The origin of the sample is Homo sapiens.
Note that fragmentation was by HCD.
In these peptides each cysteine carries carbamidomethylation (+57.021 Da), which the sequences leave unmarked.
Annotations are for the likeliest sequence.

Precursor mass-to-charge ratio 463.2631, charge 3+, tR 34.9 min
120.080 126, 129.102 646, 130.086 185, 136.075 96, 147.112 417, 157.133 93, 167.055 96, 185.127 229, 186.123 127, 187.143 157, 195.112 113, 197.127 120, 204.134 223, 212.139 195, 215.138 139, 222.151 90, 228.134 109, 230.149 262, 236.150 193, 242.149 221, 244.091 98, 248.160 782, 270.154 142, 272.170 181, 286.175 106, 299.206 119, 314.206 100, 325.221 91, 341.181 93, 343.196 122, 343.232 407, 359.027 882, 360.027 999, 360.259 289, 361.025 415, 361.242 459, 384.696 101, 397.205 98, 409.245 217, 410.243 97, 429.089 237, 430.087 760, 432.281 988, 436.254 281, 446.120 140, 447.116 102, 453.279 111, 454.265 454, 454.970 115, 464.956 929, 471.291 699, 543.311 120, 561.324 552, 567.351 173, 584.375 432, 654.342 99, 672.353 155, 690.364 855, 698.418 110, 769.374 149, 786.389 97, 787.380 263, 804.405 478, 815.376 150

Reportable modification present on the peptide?
No.

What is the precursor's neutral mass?
Applying (m/z − 1.00728) × 3 yields 1386.767 Da.

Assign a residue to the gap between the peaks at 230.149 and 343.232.
That is a gap of 113.083, so it matches leucine or isoleucine (L/I) (residue mass 113.084).

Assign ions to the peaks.
y1-H2O: 129.102
y1-NH3: 130.086
y1: 147.112
int AL-CO: 157.133
int AL: 185.127
int TI-CO: 187.143
int TI-H2O: 197.127
b2-H2O: 212.139
int TI: 215.138
int LN: 228.134
b2: 230.149
b4^2: 236.150
int IQ: 242.149
int NE: 244.091
y2: 248.160
int ALT: 286.175
b3-H2O: 325.221
int TIQ: 343.196
b3: 343.232
y3: 361.242
y4: 432.281
b4-H2O: 453.279
b4-NH3: 454.265
b4: 471.291
y5-H2O: 543.311
y5: 561.324
b5-NH3: 567.351
b5: 584.375
y6-H2O: 672.353
y6: 690.364
b6: 698.418
y7-H2O: 786.389
y7-NH3: 787.380
y7: 804.405

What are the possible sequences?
{"KTIQLNEEALTK": 0.99}

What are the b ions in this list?
b2, b3, b4, b5 and b6.

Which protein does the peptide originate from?
POTE ankyrin domain family member B2 (POTEB2, H3BUK9), residues 530 to 541 (shared; other genes: 1).

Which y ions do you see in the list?
y1, y2, y3, y4, y5, y6 and y7.